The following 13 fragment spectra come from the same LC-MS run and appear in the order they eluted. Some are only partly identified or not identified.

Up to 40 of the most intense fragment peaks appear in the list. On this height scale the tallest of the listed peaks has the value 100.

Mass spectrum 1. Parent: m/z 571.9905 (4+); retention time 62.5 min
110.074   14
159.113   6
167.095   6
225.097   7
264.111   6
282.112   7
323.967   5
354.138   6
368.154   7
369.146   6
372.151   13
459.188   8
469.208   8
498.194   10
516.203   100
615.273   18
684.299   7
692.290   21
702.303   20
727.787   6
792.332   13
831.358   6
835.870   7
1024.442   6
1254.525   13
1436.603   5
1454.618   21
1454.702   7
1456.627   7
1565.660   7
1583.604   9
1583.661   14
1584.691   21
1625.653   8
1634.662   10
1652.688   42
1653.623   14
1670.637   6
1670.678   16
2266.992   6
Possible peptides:
1. TEHTHSHH[Carbamidomethyl]TEEAESVGSHSE (0.20)
2. TEHTHSH[Carbamidomethyl]HTEEAESVGSHSE (0.20)
3. TEHTH[Carbamidomethyl]SHHTEEAESVGSHSE (0.20)
Assignments (best match): 372.151 -> y3 +HSE, 459.188 -> y4 +S, 516.203 -> y5 +G, 615.273 -> y6 +V, 702.303 -> y7 +S, 831.358 -> y8 +E, 368.154 -> b3 +TEH, 469.208 -> b4 +T, 1024.442 -> b8, 1254.525 -> b10 +TE, 692.290 -> b11(2+) +E, 1454.618 -> b12 +A, 727.787 -> b12(2+), 1583.661 -> b13 +E, 792.332 -> b13(2+), 1670.678 -> b14 +S, 835.870 -> b14(2+), 684.299 -> b18(3+), 354.138 -> y3-H2O, 498.194 -> y5-H2O, 1436.603 -> b12-H2O, 1565.660 -> b13-H2O, 1652.688 -> b14-H2O, 225.097 -> internal-HS, 110.074 -> immonium H, 1584.691 -> b13 isotope

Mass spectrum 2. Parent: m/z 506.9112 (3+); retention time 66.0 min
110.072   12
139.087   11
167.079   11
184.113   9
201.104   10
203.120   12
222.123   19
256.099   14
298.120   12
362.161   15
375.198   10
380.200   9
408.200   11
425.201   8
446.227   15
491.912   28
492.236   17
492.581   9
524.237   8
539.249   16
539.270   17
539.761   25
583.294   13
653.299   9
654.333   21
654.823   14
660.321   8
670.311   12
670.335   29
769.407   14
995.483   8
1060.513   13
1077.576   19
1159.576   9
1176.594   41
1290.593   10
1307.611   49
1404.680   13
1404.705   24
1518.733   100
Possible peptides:
1. [Carbamidomethyl]-GPMVGNHVSHANNK (0.75)
2. GPM[Carbamidomethyl]VGNHVSHANNK (0.05)
Assignments (best match): 375.198 -> y3 +NNK, 446.227 -> y4 +A, 583.294 -> y5 +H, 670.335 -> y6 +S, 769.407 -> y7 +V, 539.270 -> y10(2+) +GNH, 1176.594 -> y11 +V, 1307.611 -> y12 +M, 654.333 -> y12(2+), 1404.680 -> y13 +P, 425.201 -> b8(2+), 653.299 -> y6-NH3, 1060.513 -> y10-NH3, 1159.576 -> y11-NH3, 1290.593 -> y12-NH3, 184.113 -> a2, 1518.733 -> precursor, 408.200 -> internal-VGNH, 110.072 -> immonium H

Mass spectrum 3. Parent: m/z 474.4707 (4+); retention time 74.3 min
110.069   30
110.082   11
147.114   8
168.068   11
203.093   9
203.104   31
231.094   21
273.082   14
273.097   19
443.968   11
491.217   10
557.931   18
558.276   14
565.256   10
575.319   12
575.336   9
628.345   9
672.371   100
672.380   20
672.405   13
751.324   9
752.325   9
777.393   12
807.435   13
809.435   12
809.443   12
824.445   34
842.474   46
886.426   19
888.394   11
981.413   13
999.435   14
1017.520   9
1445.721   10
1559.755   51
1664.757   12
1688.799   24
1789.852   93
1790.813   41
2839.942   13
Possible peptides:
1. TENGYHAAHHPFTM[Carbamidomethyl]PK (0.40)
Assignments: 147.114 -> y1 +K, 777.393 -> y6, 1664.757 -> y14, 231.094 -> b2 +TE, 981.413 -> b9, 491.217 -> b9(2+), 888.394 -> y15-H2O(2+), 203.104 -> a2, 110.069 -> immonium H

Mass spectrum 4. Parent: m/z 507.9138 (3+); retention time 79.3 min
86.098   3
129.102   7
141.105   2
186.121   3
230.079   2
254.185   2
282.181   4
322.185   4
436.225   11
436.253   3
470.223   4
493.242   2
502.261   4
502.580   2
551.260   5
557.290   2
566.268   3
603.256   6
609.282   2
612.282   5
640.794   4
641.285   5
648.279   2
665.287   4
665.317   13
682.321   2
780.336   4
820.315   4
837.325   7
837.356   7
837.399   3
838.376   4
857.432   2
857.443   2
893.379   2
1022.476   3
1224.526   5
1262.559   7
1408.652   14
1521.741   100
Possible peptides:
1. [Carbamidomethyl]-LKEEKGDNDNFR (0.60)
2. LK[Carbamidomethyl]EEKGDNDNFR (0.10)
Assignments (best match): 322.185 -> y2 +FR, 436.225 -> y3 +N, 551.260 -> y4 +D, 665.287 -> y5 +N, 780.336 -> y6 +D, 837.356 -> y7 +G, 612.282 -> y10(2+) +EEK, 557.290 -> b4, 857.432 -> b7 +KGD, 648.279 -> y5-NH3, 820.315 -> y7-NH3, 603.256 -> y10-H2O(2+), 282.181 -> b2-NH3, 141.105 -> b2-H2O(2+), 665.317 -> b11-H2O(2+), 1521.741 -> precursor, 86.098 -> immonium L/I

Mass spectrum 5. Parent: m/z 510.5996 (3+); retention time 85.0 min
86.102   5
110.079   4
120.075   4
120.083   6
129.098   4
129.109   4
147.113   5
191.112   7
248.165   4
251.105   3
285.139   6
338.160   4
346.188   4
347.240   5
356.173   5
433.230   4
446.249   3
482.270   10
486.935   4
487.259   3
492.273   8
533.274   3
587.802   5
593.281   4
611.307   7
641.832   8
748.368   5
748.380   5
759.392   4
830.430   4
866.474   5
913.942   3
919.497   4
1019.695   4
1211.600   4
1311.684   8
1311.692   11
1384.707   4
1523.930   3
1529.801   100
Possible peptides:
1. AFHK[Carbamidomethyl]QLHEYATK (0.60)
2. AFHKQLH[Carbamidomethyl]EYATK (0.05)
Assignments (best match): 147.113 -> y1 +K, 248.165 -> y2 +T, 482.270 -> y4 +YA, 611.307 -> y5 +E, 748.368 -> y6 +H, 1311.684 -> y10, 356.173 -> b3 +AFH, 919.497 -> b7, 1211.600 -> b9 +EY, 641.832 -> b10(2+) +A, 338.160 -> b3-H2O, 1529.801 -> precursor, 120.083 -> immonium F

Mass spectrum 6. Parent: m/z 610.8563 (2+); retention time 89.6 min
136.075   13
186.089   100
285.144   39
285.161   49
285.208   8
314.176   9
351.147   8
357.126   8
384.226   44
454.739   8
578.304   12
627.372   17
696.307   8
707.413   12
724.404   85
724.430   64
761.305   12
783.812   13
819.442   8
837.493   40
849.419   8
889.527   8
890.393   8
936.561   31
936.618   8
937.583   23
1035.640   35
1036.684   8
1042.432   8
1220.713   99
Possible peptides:
1. [Carbamidomethyl]-GAVVLPHGTGKK (0.35)
Assignments: 627.372 -> y6, 314.176 -> y6(2+), 724.404 -> y7 +P, 837.493 -> y8 +L, 936.561 -> y9 +V, 1035.640 -> y10 +V, 186.089 -> b2 +[Carbamidomethyl]-GA, 285.161 -> b3 +V, 384.226 -> b4 +V, 1220.713 -> precursor, 578.304 -> internal-PHGTGK

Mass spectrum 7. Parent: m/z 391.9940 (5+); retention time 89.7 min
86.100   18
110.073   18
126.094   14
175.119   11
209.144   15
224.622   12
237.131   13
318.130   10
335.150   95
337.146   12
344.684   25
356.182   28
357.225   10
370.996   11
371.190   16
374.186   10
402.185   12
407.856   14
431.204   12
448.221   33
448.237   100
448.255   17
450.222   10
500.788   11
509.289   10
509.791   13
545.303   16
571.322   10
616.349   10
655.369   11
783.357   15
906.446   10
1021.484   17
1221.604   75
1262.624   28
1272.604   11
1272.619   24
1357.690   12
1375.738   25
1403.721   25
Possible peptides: none found

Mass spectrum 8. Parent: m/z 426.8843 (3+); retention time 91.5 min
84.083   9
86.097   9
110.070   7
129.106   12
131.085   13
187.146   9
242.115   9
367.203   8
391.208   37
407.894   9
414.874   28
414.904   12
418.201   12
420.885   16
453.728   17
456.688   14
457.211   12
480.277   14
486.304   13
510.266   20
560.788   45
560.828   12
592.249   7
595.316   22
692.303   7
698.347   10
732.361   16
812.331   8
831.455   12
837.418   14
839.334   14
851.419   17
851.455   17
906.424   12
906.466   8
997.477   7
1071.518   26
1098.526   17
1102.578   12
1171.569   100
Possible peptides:
1. GTTIAHDIEH[Carbamidomethyl]K (0.45)
2. GTTIAHDIE[Carbamidomethyl]HK (0.10)
3. GTTIAHD[Carbamidomethyl]IEHK (0.10)
Assignments (best match): 698.347 -> y5, 418.201 -> y6(2+) +H, 906.424 -> y7 +A, 453.728 -> y7(2+), 510.266 -> y8(2+) +I, 560.788 -> y9(2+) +T, 1102.578 -> y9-H2O, 242.115 -> b3-H2O, 131.085 -> a2, 420.885 -> precursor-H2O(3+), 84.083 -> immonium K-NH3, 86.097 -> immonium L/I, 110.070 -> immonium H

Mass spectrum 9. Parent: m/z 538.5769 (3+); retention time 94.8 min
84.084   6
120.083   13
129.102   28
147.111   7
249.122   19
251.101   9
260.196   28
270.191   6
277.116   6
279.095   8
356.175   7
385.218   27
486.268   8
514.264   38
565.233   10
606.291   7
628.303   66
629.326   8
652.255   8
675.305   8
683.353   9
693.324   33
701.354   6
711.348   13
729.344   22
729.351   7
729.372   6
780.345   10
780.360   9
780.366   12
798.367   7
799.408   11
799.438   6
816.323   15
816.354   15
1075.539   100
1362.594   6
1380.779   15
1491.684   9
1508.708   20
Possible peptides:
1. RLDENTSSDNFM[Carbamidomethyl]K (0.55)
2. RLDENTSSD[Carbamidomethyl]NFMK (0.15)
Assignments (best match): 147.111 -> y1 +K, 270.191 -> b2 +RL, 385.218 -> b3 +D, 514.264 -> b4 +E, 628.303 -> b5 +N, 729.351 -> b6 +T, 129.102 -> y1-H2O, 780.345 -> y6-H2O, 249.122 -> b4-NH3(2+), 711.348 -> b6-H2O, 356.175 -> b6-H2O(2+), 486.268 -> a4, 701.354 -> a6, 120.083 -> immonium F

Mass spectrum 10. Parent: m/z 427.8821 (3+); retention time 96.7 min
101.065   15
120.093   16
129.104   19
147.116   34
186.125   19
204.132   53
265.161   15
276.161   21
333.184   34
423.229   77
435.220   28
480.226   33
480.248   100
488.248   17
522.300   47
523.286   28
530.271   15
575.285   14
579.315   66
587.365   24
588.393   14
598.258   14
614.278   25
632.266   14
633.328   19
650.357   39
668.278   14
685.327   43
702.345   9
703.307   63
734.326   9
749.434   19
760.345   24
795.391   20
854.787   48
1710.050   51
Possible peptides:
1. TKEESQVFE[Carbamidomethyl]K (0.25)
2. [Carbamidomethyl]-TKEESQVFEK (0.25)
3. TK[Carbamidomethyl]EESQVFEK (0.10)
4. TKEE[Carbamidomethyl]SQVFEK (0.05)
Assignments (best match): 147.116 -> y1 +K, 333.184 -> y2 +E[Carbamidomethyl], 480.248 -> y3 +F, 579.315 -> y4 +V, 488.248 -> b4, 575.285 -> b5 +S, 703.307 -> b6 +Q, 129.104 -> y1-H2O, 685.327 -> b6-H2O

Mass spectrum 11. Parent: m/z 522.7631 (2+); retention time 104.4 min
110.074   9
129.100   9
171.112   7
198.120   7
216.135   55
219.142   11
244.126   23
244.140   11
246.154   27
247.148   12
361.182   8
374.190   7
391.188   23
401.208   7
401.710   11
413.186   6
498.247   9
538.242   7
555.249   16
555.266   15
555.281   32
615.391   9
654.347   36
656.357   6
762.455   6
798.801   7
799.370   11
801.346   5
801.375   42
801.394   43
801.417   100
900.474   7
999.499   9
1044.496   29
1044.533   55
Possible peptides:
1. [Carbamidomethyl]-SVFVGHDAR (0.75)
Assignments: 246.154 -> y2 +AR, 361.182 -> y3 +D, 498.247 -> y4 +H, 555.266 -> y5 +G, 654.347 -> y6 +V, 801.394 -> y7 +F, 401.208 -> y7(2+), 900.474 -> y8 +V, 244.126 -> b2 +[Carbamidomethyl]-SV, 391.188 -> b3 +F, 799.370 -> b7, 538.242 -> y5-NH3, 216.135 -> a2, 1044.533 -> precursor, 247.148 -> internal-VF

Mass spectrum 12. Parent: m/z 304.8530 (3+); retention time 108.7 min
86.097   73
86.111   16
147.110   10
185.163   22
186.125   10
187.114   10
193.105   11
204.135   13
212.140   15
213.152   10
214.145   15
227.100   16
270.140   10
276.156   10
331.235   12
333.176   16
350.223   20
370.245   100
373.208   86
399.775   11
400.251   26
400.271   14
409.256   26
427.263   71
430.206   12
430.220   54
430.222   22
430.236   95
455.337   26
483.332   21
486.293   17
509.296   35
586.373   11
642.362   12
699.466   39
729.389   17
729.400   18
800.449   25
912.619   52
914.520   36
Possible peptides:
1. LQKIGPEK (0.80)
2. LKANPLEK (0.15)
Assignments (best match): 147.110 -> y1 +K, 276.156 -> y2 +E, 373.208 -> y3 +P, 187.114 -> y3(2+), 430.236 -> y4 +G, 400.251 -> y7(2+) +QKI, 370.245 -> b3 +LQK, 483.332 -> b4 +I, 455.337 -> a4, 427.263 -> internal-QKIG, 86.097 -> immonium L/I

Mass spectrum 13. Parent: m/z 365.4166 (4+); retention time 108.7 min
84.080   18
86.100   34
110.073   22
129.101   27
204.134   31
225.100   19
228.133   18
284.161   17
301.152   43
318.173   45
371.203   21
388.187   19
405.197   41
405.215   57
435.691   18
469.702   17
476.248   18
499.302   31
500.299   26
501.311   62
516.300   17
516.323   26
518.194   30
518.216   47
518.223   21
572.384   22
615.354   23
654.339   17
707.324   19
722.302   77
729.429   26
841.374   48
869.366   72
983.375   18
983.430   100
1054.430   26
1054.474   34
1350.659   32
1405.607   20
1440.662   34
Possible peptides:
1. [Carbamidomethyl]-HEGHFGFNASNGK (0.60)
2. HEGH[Carbamidomethyl]FGFNASNGK (0.05)
3. H[Carbamidomethyl]EGHFGFNASNGK (0.05)
Assignments (best match): 204.134 -> y2 +GK, 318.173 -> y3 +N, 405.215 -> y4 +S, 476.248 -> y5 +A, 518.216 -> b4, 722.302 -> b6 +FG, 869.366 -> b7 +F, 983.430 -> b8 +N, 1054.430 -> b9 +A, 129.101 -> y1-H2O, 301.152 -> y3-NH3, 388.187 -> y4-NH3, 841.374 -> a7, 84.080 -> immonium K-NH3, 110.073 -> immonium H

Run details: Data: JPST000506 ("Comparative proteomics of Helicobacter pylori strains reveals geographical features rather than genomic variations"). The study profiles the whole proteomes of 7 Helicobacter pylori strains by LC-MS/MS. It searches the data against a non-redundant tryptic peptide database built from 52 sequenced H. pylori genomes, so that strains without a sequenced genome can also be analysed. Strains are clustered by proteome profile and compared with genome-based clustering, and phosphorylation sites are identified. enzyme=trypsin.